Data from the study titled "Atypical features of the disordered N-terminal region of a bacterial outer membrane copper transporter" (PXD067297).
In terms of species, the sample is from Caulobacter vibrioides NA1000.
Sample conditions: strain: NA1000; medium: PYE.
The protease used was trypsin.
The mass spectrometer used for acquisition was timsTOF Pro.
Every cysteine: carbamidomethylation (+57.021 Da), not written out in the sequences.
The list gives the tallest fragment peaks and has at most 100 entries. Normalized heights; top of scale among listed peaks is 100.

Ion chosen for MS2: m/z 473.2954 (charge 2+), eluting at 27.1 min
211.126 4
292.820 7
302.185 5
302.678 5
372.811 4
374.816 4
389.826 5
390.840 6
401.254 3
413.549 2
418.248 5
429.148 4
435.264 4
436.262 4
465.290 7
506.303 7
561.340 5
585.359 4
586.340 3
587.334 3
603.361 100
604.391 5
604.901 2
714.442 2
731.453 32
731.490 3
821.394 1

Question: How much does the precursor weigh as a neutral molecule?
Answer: 944.576 Da, which is the difference m/z − 1.00728 multiplied by 2.

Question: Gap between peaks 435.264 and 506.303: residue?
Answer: The spacing comes out at 71.039. That corresponds to alanine (A), residue mass 71.037.

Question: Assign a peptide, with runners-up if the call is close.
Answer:
  TLKPALFR (98%)

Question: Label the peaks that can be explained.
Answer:
y_5	603.361
y_6	731.453
y_4	506.303
y_5++	302.185
y_3-NH3	418.248
y_3	435.264
y_5-NH3	586.340
y_6-NH3	714.442